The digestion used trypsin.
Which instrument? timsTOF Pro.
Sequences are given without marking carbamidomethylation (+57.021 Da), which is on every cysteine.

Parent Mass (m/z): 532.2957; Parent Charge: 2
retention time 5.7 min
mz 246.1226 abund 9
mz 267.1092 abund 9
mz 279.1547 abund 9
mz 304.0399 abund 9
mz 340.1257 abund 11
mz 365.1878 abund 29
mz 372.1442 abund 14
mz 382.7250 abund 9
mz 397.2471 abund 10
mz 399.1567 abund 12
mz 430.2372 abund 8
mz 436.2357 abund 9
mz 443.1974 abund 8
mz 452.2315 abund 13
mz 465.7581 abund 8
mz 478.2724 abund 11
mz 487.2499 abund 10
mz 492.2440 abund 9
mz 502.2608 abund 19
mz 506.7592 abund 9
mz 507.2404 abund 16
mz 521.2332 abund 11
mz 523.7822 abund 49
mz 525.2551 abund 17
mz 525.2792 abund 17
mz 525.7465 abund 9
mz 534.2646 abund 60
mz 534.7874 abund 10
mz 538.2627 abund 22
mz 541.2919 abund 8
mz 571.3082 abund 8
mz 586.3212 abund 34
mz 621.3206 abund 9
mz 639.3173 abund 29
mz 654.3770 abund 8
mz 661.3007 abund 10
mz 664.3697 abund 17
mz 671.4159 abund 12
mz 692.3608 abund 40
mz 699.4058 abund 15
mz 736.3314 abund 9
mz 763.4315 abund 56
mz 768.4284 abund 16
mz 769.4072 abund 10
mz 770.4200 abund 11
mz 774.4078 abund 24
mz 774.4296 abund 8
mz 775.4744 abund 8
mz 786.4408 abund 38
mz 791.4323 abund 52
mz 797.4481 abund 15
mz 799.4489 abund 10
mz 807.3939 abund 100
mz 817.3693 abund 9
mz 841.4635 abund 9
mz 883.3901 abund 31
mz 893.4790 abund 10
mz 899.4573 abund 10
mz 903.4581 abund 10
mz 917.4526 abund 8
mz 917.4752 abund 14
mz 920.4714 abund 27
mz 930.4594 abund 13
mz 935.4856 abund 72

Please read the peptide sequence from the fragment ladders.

The precursor's neutral mass is 1062.577 Da, given m/z 532.2957 and charge 2+.

The y ions, taken from the C-terminus, build up from water plus a proton (19.018):
y(n) 365.1878: +346.1700 = an unread stretch
y(n) 478.2724: +113.0846 = L/I
y(n) 692.3608: +214.0884 = a mass that would fit D + V
y(n) 807.3939: +115.0331 = D
y(n) 935.4856: +128.0917 = K
Step from the last y ion to MH+: 128.10 = K

b series (read from the N-terminus; start 1.007, a proton):
b(n) 487.2499: +486.2426 = an unread stretch
b(n) 586.3212: +99.0713 = V
b(n) 699.4058: +113.0846 = L/I
b(n) 786.4408: +87.0350 = S
b(n) 917.4752: +131.0344 = M
Remainder from the last b ion to MH+ minus water: 128.10 = K

Given the precursor mass, the b ion at 487.2499 and the y ion at 692.3608 break bonds that are 115.02 apart: D

The matching sequence is KKDDVISMK, which has a calculated mass of 1062.574 Da. Note that the steps do not separate L from I.

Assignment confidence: firm, 99%
Ion assignments:
365.1878,y3
478.2724,y4
692.3608,y6
807.3939,y7
935.4856,y8
487.2499,b4
586.3212,b5
699.4058,b6
786.4408,b7
917.4752,b8
768.4284,b7-H2O
769.4072,b7-NH3
899.4573,b8-H2O
523.7822,precursor-NH3(2+)